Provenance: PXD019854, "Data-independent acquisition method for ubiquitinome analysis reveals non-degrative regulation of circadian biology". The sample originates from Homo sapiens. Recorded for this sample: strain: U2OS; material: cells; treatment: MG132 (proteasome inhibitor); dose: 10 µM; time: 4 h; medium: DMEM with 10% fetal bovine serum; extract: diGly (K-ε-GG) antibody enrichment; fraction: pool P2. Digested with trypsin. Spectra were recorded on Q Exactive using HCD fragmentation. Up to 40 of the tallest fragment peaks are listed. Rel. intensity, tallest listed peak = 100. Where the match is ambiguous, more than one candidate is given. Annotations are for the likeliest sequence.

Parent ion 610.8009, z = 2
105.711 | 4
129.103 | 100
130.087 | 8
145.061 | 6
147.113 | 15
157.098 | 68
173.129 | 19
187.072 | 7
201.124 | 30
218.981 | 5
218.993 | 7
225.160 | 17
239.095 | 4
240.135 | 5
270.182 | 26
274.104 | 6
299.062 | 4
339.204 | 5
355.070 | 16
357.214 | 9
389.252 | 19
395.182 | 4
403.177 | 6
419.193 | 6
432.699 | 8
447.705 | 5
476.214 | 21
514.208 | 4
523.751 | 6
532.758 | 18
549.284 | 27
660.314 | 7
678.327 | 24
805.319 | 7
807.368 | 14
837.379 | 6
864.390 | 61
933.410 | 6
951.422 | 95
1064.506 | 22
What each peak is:
| m/z | ion |
|---|---|
| 147.113 | y_1 +K |
| 389.252 | y_2 +K[GG] |
| 549.284 | y_3 +C[Carbamidomethyl] |
| 678.327 | y_4 +E |
| 807.368 | y_5 +E |
| 864.390 | y_6 +G |
| 432.699 | y_6^2+ |
| 951.422 | y_7 +S |
| 476.214 | y_7^2+ |
| 1064.506 | y_8 +L |
| 532.758 | y_8^2+ |
| 157.098 | b_2 +GV |
| 270.182 | b_3 +L |
| 357.214 | b_4 +S |
| 130.087 | y_1-NH3 |
| 660.314 | y_4-H2O |
| 395.182 | y_5-H2O^2+ |
| 933.410 | y_7-H2O |
| 523.751 | y_8-H2O^2+ |
| 339.204 | b_4-H2O |
| 129.103 | a_2 |
| 145.061 | internal SG |
| 173.129 | internal LS-CO |
| 187.072 | internal GE |
| 201.124 | internal LS |
| 274.104 | internal SGE |
| 403.177 | internal C[Carbamidomethyl]K[GG] |
Likeliest peptide: GVLSGEEC[Carbamidomethyl]K[GG]K [high]
Mods: carbamidomethylation on C8 and a diglycine remnant of ubiquitin on K9; Molecular formula: C49H85N15O19S; Monoisotopic mass: 1219.5867 Da; Precursor error: +0.5 ppm; Intensity explained: 88%; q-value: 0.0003; Protein match: Fanconi anemia group I protein (FANCI, Q9NVI1); Residues: 149-158; Species: Homo sapiens; Residues whose order the peaks leave open: G1-V2